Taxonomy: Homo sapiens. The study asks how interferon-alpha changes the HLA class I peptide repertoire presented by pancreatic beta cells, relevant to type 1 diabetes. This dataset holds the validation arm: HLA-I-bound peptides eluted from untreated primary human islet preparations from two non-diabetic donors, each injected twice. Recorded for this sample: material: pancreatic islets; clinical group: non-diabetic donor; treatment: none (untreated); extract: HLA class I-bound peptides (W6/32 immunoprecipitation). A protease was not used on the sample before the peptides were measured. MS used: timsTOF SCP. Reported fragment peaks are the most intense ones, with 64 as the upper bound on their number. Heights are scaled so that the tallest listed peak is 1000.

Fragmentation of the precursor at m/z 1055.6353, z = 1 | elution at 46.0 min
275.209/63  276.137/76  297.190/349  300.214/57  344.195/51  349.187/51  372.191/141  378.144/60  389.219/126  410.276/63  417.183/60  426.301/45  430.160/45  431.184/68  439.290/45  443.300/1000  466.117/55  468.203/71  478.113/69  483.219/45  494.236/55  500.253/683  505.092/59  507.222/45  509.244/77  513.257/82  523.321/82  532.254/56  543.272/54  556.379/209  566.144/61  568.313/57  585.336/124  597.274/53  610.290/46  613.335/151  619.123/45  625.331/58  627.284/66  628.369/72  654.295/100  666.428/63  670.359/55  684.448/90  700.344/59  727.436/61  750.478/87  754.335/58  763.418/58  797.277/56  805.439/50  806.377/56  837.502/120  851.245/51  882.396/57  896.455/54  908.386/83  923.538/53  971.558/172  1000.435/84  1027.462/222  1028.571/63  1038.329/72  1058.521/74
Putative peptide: [-17.0265]-QLFQLPAKK
P(correct): 0.99
Backbone bonds with an ion: 4 of 8
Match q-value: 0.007
From protein: Mortality factor 4-like protein 2 (MORF4L2, Q15014)
Residues: 145-153
Neutral mass: 1054.628 Da
Residues whose order the peaks leave open: Q1-F3, P6-A7
Fragment annotation: y4+ (443.30), b4+ (500.25), internal PAK (297.19), y5+ (556.38), b5+ (613.34), b3+ (372.19), internal LFQ (389.22), a5+ (585.34), y6+ (684.45), internal LPAK (410.28), y2+ (275.21), b7-H2O+ (763.42), a3+ (344.20), b4-NH3+ (483.22)